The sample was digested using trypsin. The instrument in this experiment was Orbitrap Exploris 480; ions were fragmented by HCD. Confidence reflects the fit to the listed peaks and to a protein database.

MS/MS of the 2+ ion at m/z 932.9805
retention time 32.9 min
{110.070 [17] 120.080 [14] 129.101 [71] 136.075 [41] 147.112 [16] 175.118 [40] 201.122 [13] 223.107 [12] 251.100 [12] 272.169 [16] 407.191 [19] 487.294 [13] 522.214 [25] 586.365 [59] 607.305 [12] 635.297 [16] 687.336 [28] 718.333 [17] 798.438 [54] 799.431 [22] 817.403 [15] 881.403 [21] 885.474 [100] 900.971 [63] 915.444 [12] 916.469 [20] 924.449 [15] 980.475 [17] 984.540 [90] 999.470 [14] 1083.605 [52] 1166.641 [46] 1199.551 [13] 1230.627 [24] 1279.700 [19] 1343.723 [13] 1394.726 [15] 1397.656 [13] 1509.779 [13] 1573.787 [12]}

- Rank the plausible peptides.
  KYDDLM(+15.99)VVSPDVGGVVR [near certain, 99%]

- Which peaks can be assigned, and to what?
    136.075 imm. Y
  175.118 y1
  407.191 b3
  487.294 y5
  522.214 b4
  586.365 y6
  607.305 y12-NH3(2+)
  635.297 b5
  718.333 b13(2+)
  798.438 y8
  817.403 b7-CH4SO
  881.403 b7
  885.474 y9
  900.971 precursor-CH4SO(2+)
  916.469 b8-CH4SO
  924.449 precursor-NH3(2+)
  980.475 b8
  984.540 y10
  1083.605 y11
  1166.641 y12-CH4SO
  1230.627 y12
  1343.723 y13
  1509.779 y15-CH4SO
  1573.787 y15

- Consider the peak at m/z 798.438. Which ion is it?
  The annotation at m/z 798.438 is y8, which stands for the last 8 residues (PDVGGVVR), charge 1+.